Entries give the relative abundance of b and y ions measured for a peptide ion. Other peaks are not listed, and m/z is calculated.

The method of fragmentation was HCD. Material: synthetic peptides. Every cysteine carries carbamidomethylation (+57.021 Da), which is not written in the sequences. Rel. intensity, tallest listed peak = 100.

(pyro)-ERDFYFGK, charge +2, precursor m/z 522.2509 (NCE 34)
147.113	37	y1
204.134	90	y2
268.140	8	b2
351.203	32	y3
383.167	20	b3
514.266	7	y4
530.236	43	b4
661.334	6	y5
693.299	100	b5
776.361	4	y6
840.367	49	b6
897.389	45	b7

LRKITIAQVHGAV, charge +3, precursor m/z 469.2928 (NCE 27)
118.086	31	y1
189.123	12	y2
246.145	6	y3
256.189	6	b4^2+
306.713	19	b5^2+
341.188	12	y7^2+
363.255	38	b6^2+
383.204	38	y4
397.730	6	y8^2+
398.287	12	b3
398.774	12	b7^2+
462.803	12	b8^2+
482.272	25	y5
511.371	25	b4
512.337	19	b9^2+
580.867	38	b10^2+
609.378	38	b11^2+
610.331	31	y6
612.419	25	b5
644.896	44	b12^2+
681.368	100	y7
725.503	12	b6
794.452	19	y8

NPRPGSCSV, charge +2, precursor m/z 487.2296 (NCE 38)
118.086	80	y1
205.118	100	y2
212.103	11	b2
261.643	4	b5^2+
305.159	11	b6^2+
365.149	7	y3
368.204	75	b3
385.174	3	b7^2+
430.208	3	y8^2+
522.278	20	b5
606.255	30	y6
609.310	71	b6
762.356	18	y7
769.341	42	b7
856.373	25	b8
859.409	26	y8

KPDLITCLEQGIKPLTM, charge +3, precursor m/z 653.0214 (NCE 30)
150.058	90	y1
226.155	11	b2
251.106	62	y2
334.703	5	b6^2+
341.182	4	b3
364.190	3	y3
414.718	11	b7^2+
444.255	11	y8^2+
454.266	15	b4
461.243	66	y4
471.260	10	b8^2+
508.776	3	y9^2+
535.781	17	b9^2+
565.318	4	y10^2+
567.350	53	b5
589.338	52	y5
599.810	10	b10^2+
628.321	22	b11^2+
668.398	30	b6
684.863	5	b12^2+
702.422	19	y6
748.911	4	b13^2+
759.443	100	y7
797.437	6	b14^2+
828.428	97	b7
853.979	37	b15^2+
887.502	42	y8
904.503	24	b16^2+
941.512	60	b8
1016.544	20	y9
1070.555	47	b9
1129.629	4	y10
1198.614	7	b10
1255.635	10	b11
1368.719	18	b12

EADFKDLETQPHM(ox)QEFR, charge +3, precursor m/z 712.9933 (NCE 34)
175.119	35	y1
201.087	16	b2
226.119	10	y3^2+
316.114	49	b3
322.187	100	y2
432.195	27	y6^2+
451.230	14	y3
463.182	2	b4
480.721	61	y7^2+
579.289	45	y4
595.275	8	y9^2+
659.796	8	y10^2+
706.304	16	b6
716.338	18	y11^2+
726.324	37	y5
773.851	27	y12^2+
819.388	14	b7
837.899	18	y13^2+
863.383	20	y6
911.433	6	y14^2+
948.431	10	b8
960.436	90	y7
968.947	4	y15^2+
1049.479	8	b9
1088.494	10	y8
1177.537	6	b10
1189.542	8	y9
1318.584	2	y10

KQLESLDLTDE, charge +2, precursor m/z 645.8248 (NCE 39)
148.060	89	y1
257.161	16	b2
263.087	100	y2
364.135	14	y3
370.245	24	b3
464.261	4	b8^2+
499.287	18	b4
514.785	2	b9^2+
572.298	2	b10^2+
586.320	20	b5
699.404	19	b6
814.430	85	b7
927.515	11	b8

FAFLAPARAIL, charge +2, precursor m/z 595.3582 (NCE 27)
132.102	7	y1
219.113	24	b2
245.186	6	y2
320.711	3	y6^2+
366.181	32	b3
473.269	7	b9^2+
479.265	11	b4
486.305	5	y9^2+
550.302	7	b5
640.414	100	y6
711.451	73	y7
824.535	35	y8
945.531	5	b9
971.604	19	y9

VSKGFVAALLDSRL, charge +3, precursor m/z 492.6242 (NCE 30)
132.102	2	y1
187.108	1	b2
288.203	1	y2
302.177	7	y5^2+
345.203	4	b7^2+
358.719	4	y6^2+
375.235	64	y3
380.721	6	b8^2+
490.262	100	y4
519.293	6	b5
603.346	91	y5
618.361	9	b6
645.382	1	y12^2+
688.898	1	y13^2+
689.398	21	b7
716.430	28	y6
760.435	44	b8
787.467	13	y7
858.504	4	y8
873.519	15	b9

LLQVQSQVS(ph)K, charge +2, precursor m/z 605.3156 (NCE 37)
147.113	37	y1
227.175	100	b2
314.111	27	y2
355.234	87	b3
454.302	8	b4
628.270	39	y5
855.397	27	y7

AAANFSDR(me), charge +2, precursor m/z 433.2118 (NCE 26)
143.081	77	b2
189.135	17	y1
214.119	22	b3
269.635	3	y4^2+
304.162	12	y2
326.656	9	y5^2+
328.162	6	b4
362.175	9	y6^2+
391.194	66	y3
397.693	3	y7^2+
475.230	4	b5
538.262	81	y4
652.305	85	y5
723.342	100	y6
794.379	8	y7

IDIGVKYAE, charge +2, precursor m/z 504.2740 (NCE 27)
148.060	22	y1
229.118	67	b2
342.202	10	b3
390.219	18	y7^2+
399.224	8	b4
498.292	12	b5
510.256	27	y4
609.324	15	y5
666.346	100	y6
779.430	90	y7
860.488	8	b8
894.457	67	y8

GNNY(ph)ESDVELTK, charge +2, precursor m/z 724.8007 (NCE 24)
147.113	18	y1
172.072	15	b2
248.160	37	y2
286.115	7	b3
361.245	30	y3
490.287	42	y4
529.144	30	b4
589.356	19	y5
639.268	100	y10^2+
658.187	11	b5
696.290	11	y11^2+
704.383	22	y6
745.219	2	b6
791.415	53	y7
860.246	3	b7
920.457	60	y8
959.314	8	b8
1088.357	7	b9
1163.487	34	y9
1201.441	7	b10
1277.530	12	y10
1302.489	2	b11

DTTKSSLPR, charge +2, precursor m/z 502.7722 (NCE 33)
175.119	7	y1
217.082	8	b2
272.172	9	y2
344.211	9	y6^2+
385.256	3	y3
394.735	12	y7^2+
445.259	12	y8^2+
472.288	20	y4
533.257	2	b5
559.320	100	y5
687.415	33	y6
733.373	1	b7
788.462	20	y7

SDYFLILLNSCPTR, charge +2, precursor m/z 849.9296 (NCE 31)
175.119	6	y1
203.066	3	b2
366.130	38	b3
373.219	17	y3
513.198	26	b4
533.250	13	y4
620.282	16	y5
626.282	32	b5
734.325	56	y6
739.366	17	b6
847.409	62	y7
852.450	10	b7
960.493	100	y8
965.534	2	b8
1073.577	65	y9
1186.661	27	y10
1333.730	7	y11